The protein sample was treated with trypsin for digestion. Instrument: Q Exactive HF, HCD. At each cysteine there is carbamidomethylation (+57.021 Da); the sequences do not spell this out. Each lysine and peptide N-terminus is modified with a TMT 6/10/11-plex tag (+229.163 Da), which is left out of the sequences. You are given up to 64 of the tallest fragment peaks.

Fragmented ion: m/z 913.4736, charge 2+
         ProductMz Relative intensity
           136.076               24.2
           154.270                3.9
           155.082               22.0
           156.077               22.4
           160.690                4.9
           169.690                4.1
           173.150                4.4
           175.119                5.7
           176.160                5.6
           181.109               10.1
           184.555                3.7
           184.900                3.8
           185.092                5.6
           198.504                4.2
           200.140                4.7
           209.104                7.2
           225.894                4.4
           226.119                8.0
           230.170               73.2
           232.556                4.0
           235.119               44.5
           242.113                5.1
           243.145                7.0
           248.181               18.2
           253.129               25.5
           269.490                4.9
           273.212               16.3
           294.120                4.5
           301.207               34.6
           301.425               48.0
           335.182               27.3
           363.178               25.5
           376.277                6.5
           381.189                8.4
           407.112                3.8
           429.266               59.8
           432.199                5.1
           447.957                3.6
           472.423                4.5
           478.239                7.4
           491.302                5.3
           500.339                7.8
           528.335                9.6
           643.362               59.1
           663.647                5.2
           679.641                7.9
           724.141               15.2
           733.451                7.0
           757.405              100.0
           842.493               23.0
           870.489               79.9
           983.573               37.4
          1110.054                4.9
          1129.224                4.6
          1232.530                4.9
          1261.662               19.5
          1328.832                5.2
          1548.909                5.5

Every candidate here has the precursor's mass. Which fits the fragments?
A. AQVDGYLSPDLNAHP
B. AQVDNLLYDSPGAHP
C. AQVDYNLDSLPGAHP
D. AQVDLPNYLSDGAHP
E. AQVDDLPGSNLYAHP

The answer is B, AQVDNLLYDSPGAHP. Matched b and y fragment ions: 5 for A, 11 for B, 7 for C, 6 for D and 6 for E.

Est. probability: 0.99
Peak labels:
  136.076 Imm-Y
  155.082 PG internal
  181.109 AH-CO internal
  185.092 SP internal
  209.104 AH internal
  226.119 PGA internal
  230.170 tag ion
  235.119 y2-H2O
  242.113 SPG internal
  253.129 y2
  273.212 a1
  301.207 b1
  363.178 y4-H2O
  381.189 y4
  429.266 b2
  478.239 y5
  500.339 a3
  528.335 b3
  643.362 b4
  757.405 b5
  842.493 a6
  870.489 b6
  983.573 b7
  1261.662 b9